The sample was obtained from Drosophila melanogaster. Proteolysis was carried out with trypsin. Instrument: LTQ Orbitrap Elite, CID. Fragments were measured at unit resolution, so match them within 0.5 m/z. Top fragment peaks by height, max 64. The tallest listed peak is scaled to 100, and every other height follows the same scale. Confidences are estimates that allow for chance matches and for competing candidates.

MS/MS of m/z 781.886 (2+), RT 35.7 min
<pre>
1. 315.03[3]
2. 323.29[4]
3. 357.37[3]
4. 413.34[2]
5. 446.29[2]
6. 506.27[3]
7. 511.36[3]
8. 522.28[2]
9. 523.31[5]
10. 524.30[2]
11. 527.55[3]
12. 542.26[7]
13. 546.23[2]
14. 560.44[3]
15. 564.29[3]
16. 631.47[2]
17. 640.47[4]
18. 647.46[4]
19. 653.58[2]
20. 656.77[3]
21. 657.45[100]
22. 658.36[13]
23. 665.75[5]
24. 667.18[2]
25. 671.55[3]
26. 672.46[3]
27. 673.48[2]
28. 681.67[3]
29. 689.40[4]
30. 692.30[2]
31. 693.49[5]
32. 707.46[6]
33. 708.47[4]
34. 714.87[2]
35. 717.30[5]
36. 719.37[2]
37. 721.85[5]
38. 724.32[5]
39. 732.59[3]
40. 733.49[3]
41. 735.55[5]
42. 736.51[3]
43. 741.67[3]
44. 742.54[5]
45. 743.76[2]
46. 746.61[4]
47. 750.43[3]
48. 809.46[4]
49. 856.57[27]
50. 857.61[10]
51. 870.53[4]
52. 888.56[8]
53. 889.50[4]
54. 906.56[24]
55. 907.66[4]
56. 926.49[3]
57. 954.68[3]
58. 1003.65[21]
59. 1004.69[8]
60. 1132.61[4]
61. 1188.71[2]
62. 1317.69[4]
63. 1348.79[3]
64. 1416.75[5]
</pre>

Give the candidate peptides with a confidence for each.
  LTSEEFAQPNAEVK (very high, 99%)

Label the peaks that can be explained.
- y3-H2O, 357.37
- b4-H2O, 413.34
- y4, 446.29
- y11++, 631.47
- y6-NH3, 640.47
- y6, 657.45
- y6 isotope, 658.36
- b6-H2O, 689.40
- b6, 707.46
- a7, 750.43
- y8, 856.57
- y8 isotope, 857.61
- b8-H2O, 888.56
- b8, 906.56
- b8 isotope, 907.66
- y9, 1003.65
- y9 isotope, 1004.69
- y10, 1132.61
- b11, 1188.71
- b12, 1317.69
- y12, 1348.79
- b13, 1416.75

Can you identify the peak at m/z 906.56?
The m/z 906.56 peak is b8, meaning the first 8 residues (LTSEEFAQ), charge 1+.